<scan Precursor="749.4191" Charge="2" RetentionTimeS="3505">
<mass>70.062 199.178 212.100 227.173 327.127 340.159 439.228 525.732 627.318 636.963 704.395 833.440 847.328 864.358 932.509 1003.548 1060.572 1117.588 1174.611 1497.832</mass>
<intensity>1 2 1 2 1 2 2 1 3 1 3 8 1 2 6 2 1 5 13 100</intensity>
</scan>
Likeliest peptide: ILPGGGAVESELSLR
Certainty: 99%
Monoisotopic mass: 1496.8199 Da
Share of listed intensity explained: 88%
Cleavages seen: 7 of 14
Source protein: Thermosome subunit alpha (CPM_1359, A0A1N5VEY8)
Organism: Cuniculiplasma divulgatum
Measured neutral mass: 1496.824 Da
Ion assignments: 439.228 (int. PGGGAV) | 704.395 (y6) | 833.440 (y7) | 932.509 (y8) | 1003.548 (y9) | 1060.572 (y10) | 1117.588 (y11) | 1174.611 (y12) | 1497.832 (precursor)

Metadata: Species of origin: Cuniculiplasma divulgatum. Sample details: strain: S5 (JCM 30642T); material: cells; medium: modified DSMZ medium 88. Enzyme used for proteolysis: trypsin.